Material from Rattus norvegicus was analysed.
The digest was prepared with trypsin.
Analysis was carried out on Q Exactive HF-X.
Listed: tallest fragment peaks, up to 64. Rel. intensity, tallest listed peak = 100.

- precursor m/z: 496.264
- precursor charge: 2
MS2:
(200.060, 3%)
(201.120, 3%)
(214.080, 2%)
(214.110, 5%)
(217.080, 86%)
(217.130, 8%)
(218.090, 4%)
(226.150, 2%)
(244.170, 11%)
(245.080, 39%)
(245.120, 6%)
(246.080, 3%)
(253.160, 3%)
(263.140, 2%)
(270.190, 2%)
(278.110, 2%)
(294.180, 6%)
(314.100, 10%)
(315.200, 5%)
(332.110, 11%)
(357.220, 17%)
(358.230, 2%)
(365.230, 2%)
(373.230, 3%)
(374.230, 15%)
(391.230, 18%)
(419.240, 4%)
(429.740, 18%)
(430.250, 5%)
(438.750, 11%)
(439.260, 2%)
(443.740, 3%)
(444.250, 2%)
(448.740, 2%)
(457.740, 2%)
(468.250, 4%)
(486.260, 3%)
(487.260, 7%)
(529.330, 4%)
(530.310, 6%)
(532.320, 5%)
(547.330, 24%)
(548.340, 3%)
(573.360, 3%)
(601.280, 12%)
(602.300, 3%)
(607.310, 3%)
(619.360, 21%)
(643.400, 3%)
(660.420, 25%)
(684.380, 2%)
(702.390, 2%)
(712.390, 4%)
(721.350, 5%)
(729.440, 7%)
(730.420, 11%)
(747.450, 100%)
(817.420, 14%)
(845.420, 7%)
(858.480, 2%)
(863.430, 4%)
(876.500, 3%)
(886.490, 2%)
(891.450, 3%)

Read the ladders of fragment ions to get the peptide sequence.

A neutral mass of 990.513 Da follows from the precursor at m/z 496.264 with charge 2+.

With water plus a proton (19.018) as the starting point, the y ladder from the C-terminus reads:
y2 294.180: +275.162 = maybe F + K; order not shown
y3 391.230: +97.050 = P
y4 547.330: +156.100 = R
y5 660.420: +113.090 = L/I
y6 747.450: +87.030 = S
y7 876.500: +129.050 = E
MH+ minus the last y ion: 115.02 = D

b ladder as read from the N-terminus, with a proton (1.007) as the base:
b2 245.080: +244.073 = maybe D + E, or M(+15.99) + P; order not shown
b3 332.110: +87.030 = S
b(n) 845.420: +513.310 = an unresolved gap
Between the last b ion and the whole peptide (MH+ - H2O): 128.09 = K

Across the two ladders, b 845.420 to the complement of y 294.180: 147.07 = F

Sequence matched: DESIRPFK (theoretical mass 990.513 Da). Note that the steps do not separate L from I.

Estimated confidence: 0.99
Peak annotations:
ion	m/z
a2	217.080
b2	245.080
y2	294.180
b3-H2O	314.100
b3	332.110
y6-H2O^2	365.230
y6^2	374.230
y3	391.230
y7-H2O^2	429.740
y7^2	438.750
parent-H2O^2	487.260
y4-NH3	530.310
y4	547.330
y5-NH3	643.400
y5	660.420
y6-H2O	729.440
y6-NH3	730.420
y6	747.450
a7	817.420
b7	845.420
y7-H2O	858.480
y7	876.500